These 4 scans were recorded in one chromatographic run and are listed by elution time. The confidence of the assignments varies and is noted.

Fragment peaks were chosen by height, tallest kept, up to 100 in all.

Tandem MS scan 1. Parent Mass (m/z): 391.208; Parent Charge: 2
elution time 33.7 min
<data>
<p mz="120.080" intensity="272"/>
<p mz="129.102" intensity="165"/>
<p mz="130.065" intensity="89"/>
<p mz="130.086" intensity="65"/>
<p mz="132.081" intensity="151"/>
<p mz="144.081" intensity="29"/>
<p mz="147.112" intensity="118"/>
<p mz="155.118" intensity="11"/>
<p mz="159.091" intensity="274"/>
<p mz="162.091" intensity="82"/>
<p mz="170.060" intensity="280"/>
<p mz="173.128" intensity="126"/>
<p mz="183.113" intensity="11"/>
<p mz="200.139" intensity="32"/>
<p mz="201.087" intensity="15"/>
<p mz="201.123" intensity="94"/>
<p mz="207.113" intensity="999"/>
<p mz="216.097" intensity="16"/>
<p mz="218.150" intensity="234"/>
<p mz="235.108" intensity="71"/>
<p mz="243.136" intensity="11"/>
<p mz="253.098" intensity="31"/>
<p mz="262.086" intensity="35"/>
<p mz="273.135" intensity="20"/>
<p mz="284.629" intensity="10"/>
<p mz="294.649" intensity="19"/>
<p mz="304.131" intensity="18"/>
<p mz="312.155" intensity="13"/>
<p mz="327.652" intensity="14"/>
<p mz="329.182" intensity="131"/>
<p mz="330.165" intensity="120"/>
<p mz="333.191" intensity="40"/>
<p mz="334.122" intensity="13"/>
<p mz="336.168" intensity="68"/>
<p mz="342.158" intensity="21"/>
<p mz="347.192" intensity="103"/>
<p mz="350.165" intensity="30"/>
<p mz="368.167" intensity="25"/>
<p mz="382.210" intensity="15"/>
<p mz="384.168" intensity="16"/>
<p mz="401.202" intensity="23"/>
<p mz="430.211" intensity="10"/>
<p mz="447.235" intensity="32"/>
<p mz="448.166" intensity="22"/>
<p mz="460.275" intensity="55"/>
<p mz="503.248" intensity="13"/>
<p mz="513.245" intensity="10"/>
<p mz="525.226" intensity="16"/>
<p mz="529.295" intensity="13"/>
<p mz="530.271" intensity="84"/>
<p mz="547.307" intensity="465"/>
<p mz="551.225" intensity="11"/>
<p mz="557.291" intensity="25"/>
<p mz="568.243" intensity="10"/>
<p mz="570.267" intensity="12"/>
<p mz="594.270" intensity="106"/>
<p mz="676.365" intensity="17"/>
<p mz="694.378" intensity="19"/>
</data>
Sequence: SFSIEAK (secure, 99%)
Elemental formula: C35H56N8O12
Order not fixed by the main ion series: none
Ion assignments: immonium F at 120.08, y_1-H2O at 129.10, y_1-NH3 at 130.09, y_1 at 147.11, y_2-H2O at 200.14, internal-EA at 201.09, y_2-NH3 at 201.12, a_2 at 207.11, y_2 at 218.15, b_2 at 235.11, internal-IE at 243.14, b_3-H2O at 304.13, y_3-H2O at 329.18, y_3-NH3 at 330.17, y_3 at 347.19, internal-SIEA at 401.20, y_4 at 460.28, y_5-H2O at 529.30, y_5 at 547.31, y_6-H2O at 676.37, y_6 at 694.38

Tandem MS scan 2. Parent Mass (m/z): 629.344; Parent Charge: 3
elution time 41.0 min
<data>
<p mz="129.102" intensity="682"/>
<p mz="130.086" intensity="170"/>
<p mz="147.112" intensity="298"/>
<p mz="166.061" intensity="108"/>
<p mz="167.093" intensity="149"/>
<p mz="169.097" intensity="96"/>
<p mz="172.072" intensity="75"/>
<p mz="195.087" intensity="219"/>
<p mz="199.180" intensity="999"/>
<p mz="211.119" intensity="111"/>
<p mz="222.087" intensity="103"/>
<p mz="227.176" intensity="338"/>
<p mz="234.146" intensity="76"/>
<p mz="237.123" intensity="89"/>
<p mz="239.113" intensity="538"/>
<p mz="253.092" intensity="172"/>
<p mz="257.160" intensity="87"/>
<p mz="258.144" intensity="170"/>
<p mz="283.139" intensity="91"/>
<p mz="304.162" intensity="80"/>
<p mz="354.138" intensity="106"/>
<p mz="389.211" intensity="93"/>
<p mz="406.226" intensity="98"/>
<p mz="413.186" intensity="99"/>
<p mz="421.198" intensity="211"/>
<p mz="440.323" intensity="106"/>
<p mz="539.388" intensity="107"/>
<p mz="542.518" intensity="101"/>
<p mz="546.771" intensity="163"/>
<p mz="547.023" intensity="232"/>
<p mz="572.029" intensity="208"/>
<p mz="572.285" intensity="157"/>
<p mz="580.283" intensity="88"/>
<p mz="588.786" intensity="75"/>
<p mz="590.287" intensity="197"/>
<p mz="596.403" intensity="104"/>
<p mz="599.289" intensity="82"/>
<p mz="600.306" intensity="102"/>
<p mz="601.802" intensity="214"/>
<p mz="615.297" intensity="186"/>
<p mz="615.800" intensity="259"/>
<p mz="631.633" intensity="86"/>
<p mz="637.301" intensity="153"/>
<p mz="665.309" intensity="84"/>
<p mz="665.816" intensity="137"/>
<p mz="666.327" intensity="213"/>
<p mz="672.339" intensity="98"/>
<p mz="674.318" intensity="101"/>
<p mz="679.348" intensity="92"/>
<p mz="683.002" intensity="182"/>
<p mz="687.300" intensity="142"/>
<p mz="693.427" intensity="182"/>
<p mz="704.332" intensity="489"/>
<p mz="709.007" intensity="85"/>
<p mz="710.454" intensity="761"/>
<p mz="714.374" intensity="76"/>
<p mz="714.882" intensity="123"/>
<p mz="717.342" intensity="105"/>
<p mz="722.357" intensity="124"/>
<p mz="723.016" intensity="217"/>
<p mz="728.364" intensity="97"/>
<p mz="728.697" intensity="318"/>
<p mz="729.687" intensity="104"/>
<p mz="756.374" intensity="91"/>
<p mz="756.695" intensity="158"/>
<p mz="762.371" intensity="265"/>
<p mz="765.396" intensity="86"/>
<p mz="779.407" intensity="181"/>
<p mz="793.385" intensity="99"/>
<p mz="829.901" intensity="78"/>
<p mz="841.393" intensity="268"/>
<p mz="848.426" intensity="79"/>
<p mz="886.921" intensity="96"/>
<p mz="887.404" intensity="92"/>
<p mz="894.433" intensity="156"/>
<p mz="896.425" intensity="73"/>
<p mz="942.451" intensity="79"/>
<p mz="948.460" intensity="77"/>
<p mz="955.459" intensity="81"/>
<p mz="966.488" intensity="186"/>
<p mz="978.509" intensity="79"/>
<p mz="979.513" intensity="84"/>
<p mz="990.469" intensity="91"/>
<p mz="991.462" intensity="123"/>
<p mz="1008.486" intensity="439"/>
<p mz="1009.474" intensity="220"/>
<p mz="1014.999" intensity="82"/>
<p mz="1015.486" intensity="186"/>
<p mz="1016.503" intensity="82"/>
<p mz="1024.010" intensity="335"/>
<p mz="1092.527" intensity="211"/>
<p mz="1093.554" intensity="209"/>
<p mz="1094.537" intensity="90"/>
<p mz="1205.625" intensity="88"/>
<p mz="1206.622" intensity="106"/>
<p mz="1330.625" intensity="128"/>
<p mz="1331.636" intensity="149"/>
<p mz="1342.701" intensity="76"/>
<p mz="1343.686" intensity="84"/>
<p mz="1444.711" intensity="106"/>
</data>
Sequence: KVIVVGNPANTNC[Carbamidomethyl]LTASK (secure, 99%)
Elemental formula: C80H140N24O26S
Order not fixed by the main ion series: K1-V4, P8-A9, C13-L14, T15-A16
Ion assignments: y_1-H2O at 129.10, y_1-NH3 at 130.09, y_1 at 147.11, y_2 at 234.15, internal-NPA at 283.14, y_4 at 406.23, b_4 at 440.32, b_5 at 539.39, y_11(2+) at 588.79, b_6 at 596.40, y_12-NH3(2+) at 637.30, y_13-H2O(2+) at 665.31, y_13(2+) at 674.32, y_6 at 679.35, b_7-NH3 at 693.43, b_7 at 710.45, y_7 at 793.39, y_8 at 894.43, y_9-H2O at 990.47, y_9-NH3 at 991.46, y_9 at 1008.49

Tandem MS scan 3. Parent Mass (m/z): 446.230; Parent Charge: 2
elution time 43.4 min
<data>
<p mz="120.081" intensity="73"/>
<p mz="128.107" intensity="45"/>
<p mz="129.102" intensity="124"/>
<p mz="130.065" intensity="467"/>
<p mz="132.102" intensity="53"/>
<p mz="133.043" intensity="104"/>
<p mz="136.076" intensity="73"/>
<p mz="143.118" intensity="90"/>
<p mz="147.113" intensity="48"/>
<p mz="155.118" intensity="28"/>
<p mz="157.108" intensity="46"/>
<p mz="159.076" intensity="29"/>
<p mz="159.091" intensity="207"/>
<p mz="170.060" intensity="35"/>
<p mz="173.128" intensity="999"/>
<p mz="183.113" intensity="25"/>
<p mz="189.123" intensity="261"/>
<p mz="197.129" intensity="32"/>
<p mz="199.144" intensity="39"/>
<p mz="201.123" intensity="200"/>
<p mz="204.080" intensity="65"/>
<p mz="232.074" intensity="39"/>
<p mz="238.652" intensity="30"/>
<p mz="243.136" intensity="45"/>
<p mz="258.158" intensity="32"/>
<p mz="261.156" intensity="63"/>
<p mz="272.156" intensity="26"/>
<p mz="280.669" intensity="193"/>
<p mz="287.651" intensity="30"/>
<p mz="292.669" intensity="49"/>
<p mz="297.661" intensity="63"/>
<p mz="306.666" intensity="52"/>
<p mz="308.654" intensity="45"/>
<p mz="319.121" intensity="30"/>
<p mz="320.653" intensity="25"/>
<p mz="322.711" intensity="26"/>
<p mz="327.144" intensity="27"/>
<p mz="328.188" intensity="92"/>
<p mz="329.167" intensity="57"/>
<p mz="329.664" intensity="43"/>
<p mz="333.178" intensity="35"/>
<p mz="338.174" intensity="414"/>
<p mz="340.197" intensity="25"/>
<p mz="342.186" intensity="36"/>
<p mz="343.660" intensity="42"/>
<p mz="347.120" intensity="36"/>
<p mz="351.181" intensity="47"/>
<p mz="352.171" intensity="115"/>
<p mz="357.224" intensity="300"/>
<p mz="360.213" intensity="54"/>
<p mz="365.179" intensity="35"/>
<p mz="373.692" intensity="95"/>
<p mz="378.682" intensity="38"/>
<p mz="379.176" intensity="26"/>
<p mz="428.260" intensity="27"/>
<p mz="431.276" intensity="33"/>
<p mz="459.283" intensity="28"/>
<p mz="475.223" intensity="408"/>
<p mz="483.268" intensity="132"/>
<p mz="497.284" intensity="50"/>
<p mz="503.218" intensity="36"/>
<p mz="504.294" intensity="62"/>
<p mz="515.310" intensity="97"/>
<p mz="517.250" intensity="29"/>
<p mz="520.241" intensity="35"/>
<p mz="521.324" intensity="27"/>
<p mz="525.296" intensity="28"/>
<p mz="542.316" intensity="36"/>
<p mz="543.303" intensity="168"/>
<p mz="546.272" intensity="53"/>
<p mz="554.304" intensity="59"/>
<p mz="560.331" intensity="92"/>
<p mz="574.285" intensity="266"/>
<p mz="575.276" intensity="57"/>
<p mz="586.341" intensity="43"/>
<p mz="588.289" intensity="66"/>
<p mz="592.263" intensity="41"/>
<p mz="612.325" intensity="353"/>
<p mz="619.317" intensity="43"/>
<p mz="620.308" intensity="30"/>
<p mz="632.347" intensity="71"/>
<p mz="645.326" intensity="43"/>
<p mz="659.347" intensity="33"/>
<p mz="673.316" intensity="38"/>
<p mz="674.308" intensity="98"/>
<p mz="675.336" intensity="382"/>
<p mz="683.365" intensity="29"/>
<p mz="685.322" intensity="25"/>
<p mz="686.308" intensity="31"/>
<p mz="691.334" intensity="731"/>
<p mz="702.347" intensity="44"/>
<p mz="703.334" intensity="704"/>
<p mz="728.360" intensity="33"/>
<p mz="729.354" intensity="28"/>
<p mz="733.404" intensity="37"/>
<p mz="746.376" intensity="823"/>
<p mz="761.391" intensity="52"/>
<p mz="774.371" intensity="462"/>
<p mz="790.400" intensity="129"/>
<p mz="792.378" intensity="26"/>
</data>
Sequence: TVRWC[Carbamidomethyl]AV (secure, 99%)
Elemental formula: C39H62N12O10S
Order not fixed by the main ion series: none
Ion assignments: immonium C(cam) at 133.04, immonium W at 159.09, a_2 at 173.13, b_2-H2O at 183.11, y_2 at 189.12, b_2 at 201.12, internal-C[Carbamidomethyl]A-CO at 204.08, internal-C[Carbamidomethyl]A at 232.07, b_4(2+) at 272.16, internal-WC[Carbamidomethyl]-CO at 319.12, b_3-NH3 at 340.20, b_5-NH3(2+) at 343.66, internal-WC[Carbamidomethyl] at 347.12, b_5(2+) at 352.17, b_3 at 357.22, b_6-H2O(2+) at 378.68, b_6-NH3(2+) at 379.18, internal-RWC[Carbamidomethyl] at 503.22, a_4 at 515.31, b_4-H2O at 525.30, b_4 at 543.30, y_5-NH3 at 674.31, a_5 at 675.34, b_5-H2O at 685.32, b_5-NH3 at 686.31, y_5 at 691.33, b_5 at 703.33, a_6 at 746.38, b_6 at 774.37, y_6 at 790.40

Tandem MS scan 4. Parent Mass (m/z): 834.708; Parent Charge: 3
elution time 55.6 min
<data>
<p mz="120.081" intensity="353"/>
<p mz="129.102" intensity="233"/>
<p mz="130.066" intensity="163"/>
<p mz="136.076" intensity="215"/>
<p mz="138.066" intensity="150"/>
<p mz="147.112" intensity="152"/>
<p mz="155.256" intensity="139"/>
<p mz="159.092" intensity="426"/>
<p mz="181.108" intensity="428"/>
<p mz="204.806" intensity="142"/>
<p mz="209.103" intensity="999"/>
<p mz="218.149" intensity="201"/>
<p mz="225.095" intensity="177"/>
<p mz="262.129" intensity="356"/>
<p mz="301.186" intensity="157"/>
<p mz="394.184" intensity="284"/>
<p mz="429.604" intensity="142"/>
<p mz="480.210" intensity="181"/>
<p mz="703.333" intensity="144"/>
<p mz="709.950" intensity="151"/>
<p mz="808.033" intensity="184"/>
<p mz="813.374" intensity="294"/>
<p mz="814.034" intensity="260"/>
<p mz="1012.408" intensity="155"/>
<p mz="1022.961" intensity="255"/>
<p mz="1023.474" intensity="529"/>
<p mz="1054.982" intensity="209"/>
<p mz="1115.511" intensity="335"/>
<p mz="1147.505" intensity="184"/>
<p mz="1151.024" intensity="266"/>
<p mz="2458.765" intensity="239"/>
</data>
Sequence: HAANPNGRYYWGGQYTWDM[Oxidation]AK (favoured, 80%)
Ion assignments: y_1-H2O at 129.10, immonium Y at 136.08, y_1 at 147.11, immonium W at 159.09, a_2 at 181.11, b_2 at 209.10, y_2 at 218.15, b_3-H2O at 262.13, y_3-CH4SO at 301.19, b_4 at 394.18, y_4 at 480.21, prec-CH4SO(3+) at 813.37, y_17-CH4SO(2+) at 1022.96, y_17(2+) at 1054.98, y_19-CH4SO(2+) at 1115.51, y_19(2+) at 1147.51

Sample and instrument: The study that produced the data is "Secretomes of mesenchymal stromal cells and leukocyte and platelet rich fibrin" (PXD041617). Sample origin: Homo sapiens. The sample: material: L-PRF conditioned medium; extract: conditioned medium, 3 kDa ultrafiltration. The digestion used trypsin. MS2 spectra: HCD, acquired on LTQ Orbitrap Elite.